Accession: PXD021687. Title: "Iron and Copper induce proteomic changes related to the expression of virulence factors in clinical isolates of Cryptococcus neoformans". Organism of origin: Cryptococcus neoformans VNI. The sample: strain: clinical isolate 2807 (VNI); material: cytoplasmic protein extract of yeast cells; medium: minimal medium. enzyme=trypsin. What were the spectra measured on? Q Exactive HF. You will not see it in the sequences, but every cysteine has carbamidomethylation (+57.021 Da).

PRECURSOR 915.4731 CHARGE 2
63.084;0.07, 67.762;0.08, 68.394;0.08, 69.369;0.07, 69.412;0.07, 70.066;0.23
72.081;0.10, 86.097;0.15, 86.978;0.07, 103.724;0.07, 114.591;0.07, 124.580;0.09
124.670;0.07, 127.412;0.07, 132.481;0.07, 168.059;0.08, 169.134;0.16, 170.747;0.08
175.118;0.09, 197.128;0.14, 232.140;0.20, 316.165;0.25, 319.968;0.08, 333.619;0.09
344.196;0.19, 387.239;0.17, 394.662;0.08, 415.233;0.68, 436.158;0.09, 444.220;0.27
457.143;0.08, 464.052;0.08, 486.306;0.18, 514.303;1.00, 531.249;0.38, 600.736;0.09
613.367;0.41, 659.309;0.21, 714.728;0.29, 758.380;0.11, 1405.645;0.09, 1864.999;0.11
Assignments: 175.118 y1, 232.140 y2, 444.220 y4, 531.249 y5, 659.309 y6, 758.380 y7, 197.128 b2, 344.196 b3, 415.233 b4, 514.303 b5, 613.367 b6, 169.134 a2, 387.239 a4, 486.306 a5, 316.165 int(PFA), 70.066 imm P, 72.081 imm V, 86.097 imm L/I
Plausible peptides:
- VPFAVVGSDSIVQSPDGR, 99%
Mods: none
Explained intensity: 70%
Bonds covered: 11 of 17
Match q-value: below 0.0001
From protein: Septin ring protein (CNAG_05925, J9VUF2)
Neutral mass: 1828.932 Da
Order not fixed by the main ion series: V1-P2, G7-I11, P15-D16